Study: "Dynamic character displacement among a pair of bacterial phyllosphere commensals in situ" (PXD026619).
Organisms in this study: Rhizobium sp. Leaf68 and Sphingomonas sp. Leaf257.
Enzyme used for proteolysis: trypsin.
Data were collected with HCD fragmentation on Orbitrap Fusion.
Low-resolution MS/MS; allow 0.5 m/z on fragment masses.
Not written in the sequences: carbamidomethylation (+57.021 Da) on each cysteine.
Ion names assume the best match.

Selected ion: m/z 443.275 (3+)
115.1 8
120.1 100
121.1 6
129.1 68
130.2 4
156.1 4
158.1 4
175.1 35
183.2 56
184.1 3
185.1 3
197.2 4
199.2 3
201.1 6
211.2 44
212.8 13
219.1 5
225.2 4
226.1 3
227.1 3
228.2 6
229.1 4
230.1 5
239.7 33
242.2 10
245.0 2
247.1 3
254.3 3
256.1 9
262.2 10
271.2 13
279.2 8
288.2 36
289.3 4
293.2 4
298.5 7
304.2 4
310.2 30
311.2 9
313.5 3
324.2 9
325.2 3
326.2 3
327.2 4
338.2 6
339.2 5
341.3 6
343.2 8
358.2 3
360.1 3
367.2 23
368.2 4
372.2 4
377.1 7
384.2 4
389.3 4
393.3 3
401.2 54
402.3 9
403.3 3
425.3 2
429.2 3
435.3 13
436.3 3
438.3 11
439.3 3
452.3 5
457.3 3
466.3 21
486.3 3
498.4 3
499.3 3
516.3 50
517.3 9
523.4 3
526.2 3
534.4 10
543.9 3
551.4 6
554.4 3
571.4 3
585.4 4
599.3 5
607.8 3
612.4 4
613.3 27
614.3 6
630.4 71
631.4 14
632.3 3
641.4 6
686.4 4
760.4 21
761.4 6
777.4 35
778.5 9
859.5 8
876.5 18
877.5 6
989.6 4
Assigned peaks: 120.1 (immonium F), 158.1 (y1-NH3), 175.1 (y1), 225.2 (b2-NH3), 242.2 (b2), 271.2 (y2-NH3), 288.2 (y2), 384.2 (y3-NH3), 389.3 (y6^2), 401.2 (y3), 402.3 (y3 M+1), 435.3 (b4-NH3), 436.3 (b4-NH3 M+1), 452.3 (b4), 499.3 (y4-NH3), 516.3 (y4), 517.3 (y4 M+1), 534.4 (b5-NH3), 543.9 (y9^2), 551.4 (b5), 613.3 (y5-NH3), 614.3 (y5-NH3 M+1), 630.4 (y5), 631.4 (y5 M+1), 760.4 (y6-NH3), 761.4 (y6-NH3 M+1), 777.4 (y6), 778.5 (y6 M+1), 876.5 (y7), 877.5 (y7 M+1), 989.6 (y8)
Match: LKPIVFNDLIR (95%)
Modified residues: none
Formula: C63H106N16O15
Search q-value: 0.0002
Neutral mass: 1326.803 Da
Order not fixed by the main ion series: L1-K2